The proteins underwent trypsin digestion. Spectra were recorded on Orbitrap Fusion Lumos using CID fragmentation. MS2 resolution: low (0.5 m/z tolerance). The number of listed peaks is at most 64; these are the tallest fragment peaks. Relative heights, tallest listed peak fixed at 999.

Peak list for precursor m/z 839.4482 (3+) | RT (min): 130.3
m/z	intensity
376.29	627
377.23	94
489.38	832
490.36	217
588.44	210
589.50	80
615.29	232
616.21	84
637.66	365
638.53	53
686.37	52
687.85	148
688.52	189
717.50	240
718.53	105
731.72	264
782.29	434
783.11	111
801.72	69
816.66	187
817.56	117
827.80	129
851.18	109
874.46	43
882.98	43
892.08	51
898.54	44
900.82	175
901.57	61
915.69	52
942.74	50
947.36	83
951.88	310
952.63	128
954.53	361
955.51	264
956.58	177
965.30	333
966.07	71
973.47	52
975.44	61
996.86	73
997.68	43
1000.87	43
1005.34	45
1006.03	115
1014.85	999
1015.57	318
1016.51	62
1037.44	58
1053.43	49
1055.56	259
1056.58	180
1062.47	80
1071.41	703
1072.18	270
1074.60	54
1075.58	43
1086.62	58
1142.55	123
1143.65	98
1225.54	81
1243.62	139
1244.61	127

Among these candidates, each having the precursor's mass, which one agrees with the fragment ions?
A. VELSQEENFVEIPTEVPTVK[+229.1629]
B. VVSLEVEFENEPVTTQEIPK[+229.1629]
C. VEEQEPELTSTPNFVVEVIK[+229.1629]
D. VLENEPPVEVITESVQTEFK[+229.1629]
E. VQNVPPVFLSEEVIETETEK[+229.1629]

Pick C, VEEQEPELTSTPNFVVEVIK[+229.1629]. Looking at matched b and y ions, we get 5 for A, 2 for B, 18 for C, 4 for D and 5 for E.

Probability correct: 99%
Peak labels: 376.29 = y1, 377.23 = y1 iso1, 489.38 = y2, 490.36 = y2 iso1, 588.44 = y3, 589.50 = y3 iso1, 615.29 = b5, 616.21 = b5 iso1, 637.66 = y9++, 687.85 = y10++, 717.50 = y4, 718.53 = y4 iso1, 731.72 = y11++, 782.29 = y12++, 816.66 = y5, 817.56 = y5 iso1, 851.18 = b15++, 898.54 = y6-NH3, 900.82 = b16++, 915.69 = y6, 942.74 = y15-H2O++, 951.88 = y15++, 954.53 = b8, 955.51 = b8 iso1, 965.30 = b17++, 1014.85 = b18++, 1037.44 = b9-H2O, 1055.56 = b9, 1056.58 = b9 iso1, 1071.41 = b19++, 1142.55 = b10, 1143.65 = b10 iso1, 1225.54 = b11-H2O, 1243.62 = b11, 1244.61 = b11 iso1